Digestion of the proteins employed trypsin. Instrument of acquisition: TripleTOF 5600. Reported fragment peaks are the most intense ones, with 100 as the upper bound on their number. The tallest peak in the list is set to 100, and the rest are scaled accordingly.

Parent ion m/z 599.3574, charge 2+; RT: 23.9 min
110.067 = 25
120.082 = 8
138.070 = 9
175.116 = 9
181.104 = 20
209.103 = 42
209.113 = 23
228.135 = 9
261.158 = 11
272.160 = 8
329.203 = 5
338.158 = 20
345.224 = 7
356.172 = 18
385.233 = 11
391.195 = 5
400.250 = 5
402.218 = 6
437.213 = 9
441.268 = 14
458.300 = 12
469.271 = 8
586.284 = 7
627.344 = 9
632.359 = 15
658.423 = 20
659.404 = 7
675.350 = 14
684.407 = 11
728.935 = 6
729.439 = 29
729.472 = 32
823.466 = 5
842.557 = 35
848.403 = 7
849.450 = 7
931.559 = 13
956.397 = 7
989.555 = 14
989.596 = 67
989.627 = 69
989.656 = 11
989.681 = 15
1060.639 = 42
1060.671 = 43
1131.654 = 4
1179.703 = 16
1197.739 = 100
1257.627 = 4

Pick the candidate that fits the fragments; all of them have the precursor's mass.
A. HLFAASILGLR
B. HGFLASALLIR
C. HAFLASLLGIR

Select C (HAFLASLLGIR). The counts of b and y ions that match are 6 for A, 2 for B and 10 for C.

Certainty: firm
Annotation: 120.08 imm. F; 175.12 y(1); 209.10 b(2); 272.16 internal-LAS; 338.16 b(3)-H2O; 345.22 y(3); 356.17 b(3); 458.30 y(4); 658.42 y(6); 729.47 y(7); 842.56 y(8); 989.63 y(9); 1060.64 y(10)